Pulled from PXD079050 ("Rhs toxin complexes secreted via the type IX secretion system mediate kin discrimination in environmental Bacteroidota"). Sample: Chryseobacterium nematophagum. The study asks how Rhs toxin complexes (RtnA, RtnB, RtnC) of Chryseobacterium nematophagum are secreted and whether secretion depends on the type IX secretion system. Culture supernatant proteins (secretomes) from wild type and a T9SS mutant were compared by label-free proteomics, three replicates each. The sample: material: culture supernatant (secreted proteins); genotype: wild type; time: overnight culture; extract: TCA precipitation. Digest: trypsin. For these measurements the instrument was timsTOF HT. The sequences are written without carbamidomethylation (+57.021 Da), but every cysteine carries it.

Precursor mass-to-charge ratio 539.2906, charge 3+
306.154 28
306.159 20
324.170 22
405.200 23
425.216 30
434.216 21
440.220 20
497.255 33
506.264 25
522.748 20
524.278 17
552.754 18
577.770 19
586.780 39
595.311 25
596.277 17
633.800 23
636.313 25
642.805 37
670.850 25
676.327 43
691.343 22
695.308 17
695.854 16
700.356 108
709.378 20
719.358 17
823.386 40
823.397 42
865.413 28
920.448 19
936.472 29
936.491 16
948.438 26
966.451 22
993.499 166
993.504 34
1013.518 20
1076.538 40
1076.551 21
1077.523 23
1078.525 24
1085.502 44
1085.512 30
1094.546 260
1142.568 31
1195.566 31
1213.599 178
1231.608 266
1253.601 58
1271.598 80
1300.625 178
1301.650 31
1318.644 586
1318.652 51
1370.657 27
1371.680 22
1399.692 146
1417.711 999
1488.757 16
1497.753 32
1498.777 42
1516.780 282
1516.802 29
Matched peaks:
405.200  y3
676.327  y5
823.397  y6
936.472  y7
993.499  y8
497.255  y8^2
1094.546  y9
1231.608  y10
1318.644  y11
440.220  y11^3
1417.711  y12
1516.780  y13
506.264  y13^3
670.850  b12^2
1076.538  y9-H2O
1077.523  y9-NH3
1213.599  y10-H2O
1300.625  y11-H2O
1399.692  y12-H2O
700.356  y12-H2O^2
1498.777  y13-H2O
306.159  int. VSH-H2O
324.170  int. VSH
425.216  int. VSHT
1078.525  y9-NH3 13C
Best match: VVVSHTGIFRDEEK, probability 0.99
Mods: none
Mass error: +8.3 ppm
Precursor neutral mass: 1614.850 Da
Order not shown by the fragments: R10-D11, E13-K14